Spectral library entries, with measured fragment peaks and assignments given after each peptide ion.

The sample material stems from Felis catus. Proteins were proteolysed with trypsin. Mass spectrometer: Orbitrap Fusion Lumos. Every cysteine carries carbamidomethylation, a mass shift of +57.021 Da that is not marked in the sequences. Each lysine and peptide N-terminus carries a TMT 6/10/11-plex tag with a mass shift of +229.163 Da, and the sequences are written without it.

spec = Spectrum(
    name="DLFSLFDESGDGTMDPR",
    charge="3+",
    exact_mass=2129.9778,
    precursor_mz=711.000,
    data=[(101.071,4),(102.055,5,"Imm-E"),(104.053,7,"Imm-M"),(104.808,2),(107.198,2),(109.746,3),(110.071,15),(110.575,3),(112.086,3,"Imm-R-NH3"),(120.077,3),(120.080,47,"Imm-F"),(125.704,3),(136.075,22),(139.385,3),(140.943,3),(155.081,4),(156.270,3),(159.091,5),(175.119,14,"y1"),(180.406,4),(191.081,4),(201.124,7,"int(SL)"),(211.145,4),(215.287,4),(217.081,4,"int(ES)"),(226.119,4),(229.118,5),(230.170,20,"whole tag"),(235.107,4,"int(FS)"),(243.134,4),(245.077,10,"int(DE)"),(247.939,4),(248.180,12),(261.158,6,"int(LF)"),(263.102,10,"int(FD)"),(272.171,100,"y2"),(274.101,4,"int(ESG)"),(280.167,4),(281.238,3),(299.171,5),(337.689,5),(345.197,9,"b1"),(376.275,37),(424.259,5),(430.286,5,"a2"),(433.295,6),(458.280,7,"b2"),(459.118,8),(473.328,11),(481.294,5),(485.733,4),(497.648,5),(554.682,5),(570.753,4),(572.853,5),(605.349,17,"b3"),(616.368,5),(624.388,5),(637.311,5),(654.852,5),(674.368,17,"b4-H2O"),(676.307,10,"y6"),(687.413,13),(692.381,35,"b4"),(722.444,5),(777.473,6,"a5"),(787.454,9,"b5-H2O"),(800.493,7),(805.464,25,"b5"),(821.418,7),(895.506,5),(952.530,10,"b6"),(1017.508,5),(1067.559,8,"b7"),(1073.513,5),(1537.833,5),(1735.526,5)]
)
Est. probability: 0.99

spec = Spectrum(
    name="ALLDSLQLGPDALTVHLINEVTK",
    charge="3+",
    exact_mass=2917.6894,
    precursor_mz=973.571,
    data=[(101.071,7,"Imm-Q"),(101.249,7),(101.804,6),(106.636,8),(107.335,7),(109.979,7),(110.071,30,"Imm-H"),(115.086,11),(119.316,7),(120.080,21),(122.331,7),(136.075,8),(137.660,8),(142.687,8),(151.919,8),(159.956,9),(173.732,8),(197.889,9),(203.737,9),(209.820,10),(213.086,20),(226.118,21),(228.077,10),(229.922,11),(230.169,58,"whole tag"),(242.148,12),(248.180,19),(270.107,16,"int(GPD)"),(284.123,15,"int(PDA)"),(291.441,10),(301.208,14,"b1"),(330.426,10),(338.116,17),(376.275,100,"y1"),(395.137,37),(414.290,14,"b2"),(443.871,11),(466.211,35),(477.323,37,"y2"),(489.360,45),(494.205,41),(527.376,18,"b3"),(576.393,16,"y3"),(587.322,15),(593.273,19),(618.401,62),(642.401,32,"b4"),(686.390,15),(689.437,62),(705.432,15,"y4"),(729.432,24,"b5"),(769.449,14),(788.507,29),(819.473,47,"y5"),(824.500,13,"b6-H2O"),(842.520,29,"b6"),(843.513,13),(863.738,14),(924.032,21),(932.557,45,"y6"),(935.573,23),(938.030,29),(962.945,22),(967.199,14),(970.574,59,"b7"),(1008.948,12),(1012.484,17),(1017.957,31),(1023.299,14),(1045.641,33,"y7"),(1065.494,17),(1074.498,21),(1083.657,40,"b8"),(1109.004,15),(1118.011,34),(1137.517,37),(1140.678,36,"b9"),(1146.526,28),(1182.699,32,"y8"),(1259.085,17),(1359.121,34)]
)
Est. probability: 0.99

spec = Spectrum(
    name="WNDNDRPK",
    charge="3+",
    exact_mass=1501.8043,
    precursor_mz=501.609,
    data=[(110.071,2),(112.087,3,"Imm-R-NH3"),(115.086,3),(159.091,2,"Imm-W"),(173.149,2),(175.156,2),(186.152,2),(188.159,3),(229.096,2),(230.077,2,"int(ND)"),(230.170,41,"whole tag"),(237.167,16,"y2 2+"),(248.180,2),(254.161,3,"int(RP)"),(255.108,3),(285.693,2),(306.212,2),(306.704,6,"y3-NH3 2+"),(314.716,2),(315.218,50,"y3 2+"),(319.209,1),(364.218,2,"y4-NH3 2+"),(369.151,1),(372.731,3,"y4 2+"),(376.275,25,"y1"),(386.177,3,"int(NDR)"),(386.259,1),(388.254,5,"a1"),(416.249,14,"b1"),(421.240,8,"y5-NH3 2+"),(429.752,77,"y5 2+"),(433.275,2),(468.704,2),(470.244,2),(471.303,3),(473.328,93,"y2"),(475.310,2),(476.249,2),(478.753,2,"y6-NH3 2+"),(481.925,7),(487.266,5,"y6 2+"),(490.207,2),(495.604,7,"parent-H2O 3+"),(495.932,15,"parent-NH3 3+"),(515.748,22,"b6 2+"),(524.754,1),(530.291,13,"b2"),(535.774,5,"y7-NH3 2+"),(544.287,14,"y7 2+"),(547.317,2),(564.274,2,"b7 2+"),(573.279,22),(573.332,5),(612.401,5,"y3-NH3"),(628.292,1,"b3-NH3"),(628.813,2),(629.428,4,"y3"),(637.326,25),(644.323,2),(645.318,65,"b3"),(655.823,2),(662.345,3),(663.839,2),(664.333,15),(664.833,16),(672.845,77),(673.346,100),(674.848,73),(686.842,3),(689.347,3),(700.372,3),(701.373,5),(703.382,3),(727.427,4,"y4-NH3"),(742.335,2,"b4-NH3"),(759.360,9,"b4"),(802.402,2),(841.475,1,"y5-NH3"),(856.376,3,"b5-H2O"),(857.361,5,"b5-NH3"),(873.389,2),(874.387,36,"b5"),(891.413,11),(929.441,1),(930.444,2),(988.448,2),(996.433,2),(1013.460,4,"b6-NH3"),(1070.539,2,"y7-NH3"),(1087.565,4,"y7"),(1116.525,1),(1119.524,2),(1169.527,2),(1171.535,2),(1175.551,2),(1186.556,10),(1188.560,12),(1190.558,3),(1192.576,6),(1194.569,9)]
)
Est. probability: 0.99

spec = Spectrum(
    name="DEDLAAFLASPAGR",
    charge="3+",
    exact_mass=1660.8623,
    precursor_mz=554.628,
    data=[(101.070,11),(120.080,43,"Imm-F"),(120.085,2),(136.075,7),(167.081,4),(175.118,4,"y1"),(178.238,3),(185.091,3),(187.143,6),(191.117,3),(194.092,3),(195.075,6),(199.179,3),(212.102,22),(213.086,3),(215.138,5),(226.118,4,"int(PAG)"),(230.112,4),(230.169,14,"whole tag"),(233.164,5),(244.092,3),(244.164,7),(280.164,3),(286.701,3),(298.664,3),(307.670,3),(311.170,3),(340.197,2),(345.196,7,"b1"),(357.204,11),(366.209,5),(376.274,48),(383.203,5,"y4-NH3"),(387.197,5),(400.229,14,"y4"),(422.715,2),(430.238,4),(430.285,3),(458.279,6),(459.311,2),(471.757,20,"y10-H2O 2+"),(476.318,5),(477.322,100),(480.762,10,"y10 2+"),(487.260,25,"y5"),(487.305,4),(505.788,6),(514.302,8),(517.317,3),(527.301,3),(528.298,4,"y11-H2O 2+"),(536.305,2),(537.309,3,"y11 2+"),(540.288,4,"y6-H2O"),(545.311,12),(558.297,47,"y6"),(572.395,12),(588.353,9),(589.265,23,"b3"),(589.404,4),(590.405,83),(604.349,5),(613.329,2),(614.332,36),(631.342,4),(632.343,67),(634.359,2),(671.380,16,"y7"),(685.408,3),(685.480,4),(702.348,27,"b4"),(703.417,12),(703.489,17),(713.401,15),(723.368,3),(724.422,2),(730.413,5),(731.411,63),(751.416,8),(752.419,12),(773.385,37,"b5"),(786.527,5),(804.536,17),(815.461,3),(818.447,8,"y8"),(844.421,54,"b6"),(859.469,28),(865.505,3),(883.399,8),(889.483,3,"y9"),(897.417,2),(916.494,5),(942.505,36,"y10-H2O"),(960.516,21,"y10"),(963.492,3,"a7"),(991.489,15,"b7"),(994.435,2),(1011.465,2),(1055.592,2,"y11-H2O"),(1073.600,4,"y11")]
)
Est. probability: 0.99

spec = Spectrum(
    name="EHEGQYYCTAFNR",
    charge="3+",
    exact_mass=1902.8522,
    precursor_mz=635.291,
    data=[(101.070,12,"Imm-Q"),(102.054,10,"Imm-E"),(110.018,3),(110.071,8,"Imm-H"),(114.881,3),(118.123,3),(120.080,6,"Imm-F"),(122.224,3),(123.868,4),(125.571,3),(133.042,7,"Imm-C(cam)"),(136.075,62,"Imm-Y"),(137.200,3),(140.754,3),(144.601,4),(158.092,5,"y1-NH3"),(173.037,4),(175.118,11,"y1"),(186.087,6,"int(GQ)"),(210.625,4),(230.168,21,"whole tag"),(234.641,23),(248.638,13,"b2 2+"),(272.133,8,"y2-NH3"),(299.138,8),(299.161,9),(306.120,5),(313.159,30,"b3 2+"),(321.154,5),(331.216,9,"a1"),(341.670,39,"b4 2+"),(350.183,52),(359.211,24,"b1"),(376.273,6),(378.685,9),(382.693,5),(391.701,44),(393.232,11),(405.670,6),(405.699,96,"b5 2+"),(419.202,4,"y3-NH3"),(436.227,15,"y3"),(463.306,7),(464.719,17),(468.273,10,"a2"),(473.232,29),(478.225,6,"b6-H2O 2+"),(487.230,20,"b6 2+"),(496.269,52,"b2"),(498.495,5),(507.264,29,"y4"),(554.762,11),(564.290,7),(591.286,4,"y5-NH3"),(597.317,9,"a3"),(603.368,36),(607.327,9),(608.311,46,"y5"),(625.311,19,"b3"),(663.387,6),(682.331,40,"b4"),(699.359,9),(751.318,6,"y6-NH3"),(768.341,100,"y6"),(778.410,9),(782.394,15,"a5"),(810.389,47,"b5"),(931.401,77,"y7"),(945.459,8,"a6"),(973.450,18,"b6"),(1094.464,31,"y8"),(1105.178,5),(1112.579,23),(1115.581,12),(1254.638,5),(1262.484,5),(1279.540,8,"y10"),(1332.001,5),(1399.124,6),(1480.768,6),(1573.884,5),(1652.975,5),(1710.475,5)]
)
Est. probability: 0.99

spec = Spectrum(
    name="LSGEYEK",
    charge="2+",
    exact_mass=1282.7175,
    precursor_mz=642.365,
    data=[(110.071,5),(110.360,3),(110.627,3),(112.381,2),(114.031,3),(117.935,3),(136.075,5,"Imm-Y"),(139.200,4),(150.618,4),(155.847,3),(161.343,3),(172.426,4),(173.128,9),(173.149,6),(175.118,6),(178.238,16),(185.028,3),(188.159,6),(230.157,6),(230.169,100,"whole tag"),(259.233,4),(262.084,6),(315.258,19,"a1"),(343.253,24,"b1"),(376.274,30,"y1"),(430.286,12,"b2"),(435.717,5),(471.239,6,"y6 2+"),(487.305,6,"b3"),(505.319,9,"y2"),(520.327,5),(578.355,4),(588.353,9,"a4"),(610.328,32),(616.349,23,"b4"),(621.847,4),(633.356,14,"parent-H2O 2+"),(633.412,6),(668.380,23,"y3"),(767.380,8),(779.411,11,"b5"),(851.457,5),(854.437,15,"y5"),(877.372,5),(880.457,8,"a6"),(908.452,21,"b6"),(924.558,16),(926.465,17),(941.472,52,"y6"),(942.192,5),(969.462,5),(1002.649,5),(1054.562,28),(1108.577,7),(1109.575,8),(1111.587,9),(1125.597,73),(1126.596,86),(1128.608,77),(1154.614,5),(1163.729,5),(1166.225,5)]
)
Est. probability: 0.99